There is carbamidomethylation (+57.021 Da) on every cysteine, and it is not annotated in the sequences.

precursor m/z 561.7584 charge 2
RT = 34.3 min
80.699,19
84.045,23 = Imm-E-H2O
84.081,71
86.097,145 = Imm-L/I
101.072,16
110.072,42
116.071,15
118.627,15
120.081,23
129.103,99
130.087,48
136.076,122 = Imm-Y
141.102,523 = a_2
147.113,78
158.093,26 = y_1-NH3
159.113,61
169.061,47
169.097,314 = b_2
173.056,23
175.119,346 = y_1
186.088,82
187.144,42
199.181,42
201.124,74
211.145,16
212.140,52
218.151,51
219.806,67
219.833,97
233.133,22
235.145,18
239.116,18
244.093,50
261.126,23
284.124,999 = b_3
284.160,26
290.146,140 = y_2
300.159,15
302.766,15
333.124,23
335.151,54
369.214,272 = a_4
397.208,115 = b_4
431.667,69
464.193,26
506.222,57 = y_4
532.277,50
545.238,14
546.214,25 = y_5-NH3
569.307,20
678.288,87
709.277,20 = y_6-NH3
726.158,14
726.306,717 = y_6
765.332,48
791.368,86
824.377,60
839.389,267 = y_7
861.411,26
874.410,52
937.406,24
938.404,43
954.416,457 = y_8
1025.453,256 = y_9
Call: PADIYGSEDR (secure, 99%)
Elemental formula: C47H71N13O19
Precursor mass error: +3.0 ppm
Matched intensity: 71%
Precursor neutral mass: 1121.502 Da
Order not shown by the fragments: Y5-G6, S7-E8

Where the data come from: Taxon: Drosophila melanogaster. The digesting enzyme was trypsin. Mass spectrometer Q Exactive HF, fragmentation HCD.